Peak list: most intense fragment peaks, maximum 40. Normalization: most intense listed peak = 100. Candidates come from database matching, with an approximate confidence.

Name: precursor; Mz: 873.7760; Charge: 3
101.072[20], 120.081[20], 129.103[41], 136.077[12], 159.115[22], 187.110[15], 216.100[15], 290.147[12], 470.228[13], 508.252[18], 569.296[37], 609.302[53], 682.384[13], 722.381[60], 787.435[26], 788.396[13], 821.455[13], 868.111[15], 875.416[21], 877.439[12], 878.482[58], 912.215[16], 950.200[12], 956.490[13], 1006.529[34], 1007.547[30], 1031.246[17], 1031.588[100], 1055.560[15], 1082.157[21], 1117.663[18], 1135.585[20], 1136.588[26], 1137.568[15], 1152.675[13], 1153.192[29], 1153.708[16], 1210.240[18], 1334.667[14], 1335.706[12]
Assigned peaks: y2 +DR (290.147); y4 +AF (508.252); y5 +T (609.302); y6 +I (722.381); y7 +V (821.455); y8 +G (878.482); y9 +Q (1006.529); y10 +E (1135.585); y12 +AQ (1334.667); b2 +SV (187.110); b5 +DPA (470.228); b6 +V (569.296); b7 +L (682.384); b10-CH4SO (1007.547); a2 (159.115); prec-NH3^3+ (868.111); imm Q (101.072); imm F (120.081); y10 isotope (1136.588)
ID: SVDPAVLEM[+15.9949]IDVAQEQGVITAFDR
Reliability: confident
Monoisotopic mass: 2618.2898 Da
Precursor error: +6.3 ppm
Intensity explained: 52%
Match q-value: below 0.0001
Source protein: Carbon monoxide dehydrogenase (SAMN02745219_00981, A0A1M6DNC7)

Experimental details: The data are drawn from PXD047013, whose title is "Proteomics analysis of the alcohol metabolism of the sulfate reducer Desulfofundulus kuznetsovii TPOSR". Sample: Desulfofundulus sp. TPOSR. The sample: strain: TPOSR (DSM 110707); genome: GCF_011393055.1; material: cells; treatment: lactate (20 mM) as electron donor; time: mid-exponential phase. Enzyme: trypsin. The mass spectrometer used was Orbitrap Exploris 480, with HCD as the fragmentation method.